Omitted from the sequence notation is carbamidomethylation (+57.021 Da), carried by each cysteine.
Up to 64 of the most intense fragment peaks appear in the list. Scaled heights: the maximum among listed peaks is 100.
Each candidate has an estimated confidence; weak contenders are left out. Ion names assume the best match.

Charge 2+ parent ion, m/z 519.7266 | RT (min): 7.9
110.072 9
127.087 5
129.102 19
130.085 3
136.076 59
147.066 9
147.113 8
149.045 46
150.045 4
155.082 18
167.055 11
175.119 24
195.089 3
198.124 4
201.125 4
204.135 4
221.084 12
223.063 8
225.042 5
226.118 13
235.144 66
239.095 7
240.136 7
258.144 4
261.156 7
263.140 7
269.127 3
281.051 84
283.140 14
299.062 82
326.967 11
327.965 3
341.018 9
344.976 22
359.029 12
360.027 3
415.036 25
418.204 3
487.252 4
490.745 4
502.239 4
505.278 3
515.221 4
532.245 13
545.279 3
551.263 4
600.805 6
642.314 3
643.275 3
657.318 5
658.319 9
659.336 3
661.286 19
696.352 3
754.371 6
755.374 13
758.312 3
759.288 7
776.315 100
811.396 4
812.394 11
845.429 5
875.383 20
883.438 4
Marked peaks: 175.119 y1; 418.204 y3; 532.245 y4; 661.286 y5; 776.315 y6; 875.383 y7; 263.140 b2; 515.221 y4-NH3; 643.275 y5-H2O; 758.312 y6-H2O; 759.288 y6-NH3; 235.144 a2; 136.076 immonium Y
Proposed peptide: YVDENQDR
Posterior probability: 99%
Other possibilities: none found
Modified residues: none; Chemical formula: C42H63N13O18; Error: -2.7 ppm; Explained intensity: 36%; Protein match: Cytosolic non-specific dipeptidase (CNDP2, Q3ZC84); Location: 10-17; Organism: Bos taurus; Precursor neutral mass: 1037.439 Da; Order taken from the database: Q6-D7

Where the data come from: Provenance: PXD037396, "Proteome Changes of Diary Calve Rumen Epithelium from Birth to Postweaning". Sample: Bos taurus. The sample: strain: Holstein; material: rumen epithelium. enzyme=trypsin. Fragmentation was carried out by HCD, with Q Exactive HF as the instrument.